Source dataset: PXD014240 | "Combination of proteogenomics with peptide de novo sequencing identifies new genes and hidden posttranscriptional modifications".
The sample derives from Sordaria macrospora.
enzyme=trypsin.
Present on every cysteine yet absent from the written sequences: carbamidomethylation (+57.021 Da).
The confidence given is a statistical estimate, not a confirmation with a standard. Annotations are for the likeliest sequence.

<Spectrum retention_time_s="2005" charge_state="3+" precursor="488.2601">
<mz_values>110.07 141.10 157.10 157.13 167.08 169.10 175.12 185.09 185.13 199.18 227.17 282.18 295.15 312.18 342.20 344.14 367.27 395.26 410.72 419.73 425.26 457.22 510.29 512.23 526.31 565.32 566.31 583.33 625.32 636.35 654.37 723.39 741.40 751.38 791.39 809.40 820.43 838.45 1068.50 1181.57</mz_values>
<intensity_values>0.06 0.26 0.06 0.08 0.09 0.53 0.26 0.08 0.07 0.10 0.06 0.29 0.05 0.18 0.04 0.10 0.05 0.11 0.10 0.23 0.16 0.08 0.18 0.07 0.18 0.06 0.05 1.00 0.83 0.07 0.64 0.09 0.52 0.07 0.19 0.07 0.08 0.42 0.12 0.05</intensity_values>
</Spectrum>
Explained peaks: y1 +R at 175.12 | y2 +H at 312.18 | y3 +I at 425.26 | y4 +T at 526.31 | y5 +G at 583.33 | y6 +A at 654.37 | y7 +S at 741.40 | y8 +P at 838.45 | y8²⁺ at 419.73 | y10 +DD at 1068.50 | b2 +PA at 169.10 | b3 +I at 282.18 | b4 +L at 395.26 | b5 +D at 510.29 | b6 +D at 625.32 | b8 +PS at 809.40 | y2-NH3 at 295.15 | y5-H2O at 565.32 | y5-NH3 at 566.31 | y6-H2O at 636.35 | y7-H2O at 723.39 | y8-H2O²⁺ at 410.72 | b8-H2O at 791.39 | a2 at 141.10 | a4 at 367.27 | int(PS-CO) at 157.10 | int(AI-CO) at 157.13 | int(PS-H2O) at 167.08 | int(PS) at 185.09 | int(AI) at 185.13 | int(IL-CO) at 199.18 | int(IL) at 227.17 | int(ILD) at 342.20 | int(LDD) at 344.14 | imm. H at 110.07
Likeliest peptide: PAILDDPSAGTIHR
Probability correct: 99%
Theoretical neutral mass: 1461.7576 Da; Mass error: +0.6 ppm; Explained intensity: 96%; Backbone bonds with an ion: 12 of 13; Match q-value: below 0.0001; Protein: N-acetyltransferase domain-containing protein (SMACR_06064, A0A8S8ZG32); Species: Sordaria macrospora; Precursor neutral mass: 1461.758 Da